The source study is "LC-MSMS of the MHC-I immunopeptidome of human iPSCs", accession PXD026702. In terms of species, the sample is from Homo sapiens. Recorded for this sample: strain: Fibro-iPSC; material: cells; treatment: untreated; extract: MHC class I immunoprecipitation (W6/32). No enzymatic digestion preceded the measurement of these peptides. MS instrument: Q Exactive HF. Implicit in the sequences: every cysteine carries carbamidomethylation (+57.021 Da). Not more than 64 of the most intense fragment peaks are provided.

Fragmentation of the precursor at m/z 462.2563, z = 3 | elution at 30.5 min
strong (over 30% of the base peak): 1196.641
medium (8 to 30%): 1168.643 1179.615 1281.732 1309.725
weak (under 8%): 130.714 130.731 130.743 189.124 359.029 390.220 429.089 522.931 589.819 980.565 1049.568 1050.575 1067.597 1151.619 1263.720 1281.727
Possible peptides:
1) KERVVRPDSELG (confidence 90%)
PTMs: none
Monoisotopic mass: 1383.7470 Da
Share of listed intensity explained: 84%
Bond coverage: 4 of 11
Species: Homo sapiens
Stretches of unproven order: K1-D8
Peaks accounted for: y2 at 189.124, b10-H2O^2+ at 589.819, b8 at 980.565, b9-NH3 at 1050.575, b9 at 1067.597, a10 at 1168.643, b10-NH3 at 1179.615, b10 at 1196.641, a11 at 1281.732, b11 at 1309.725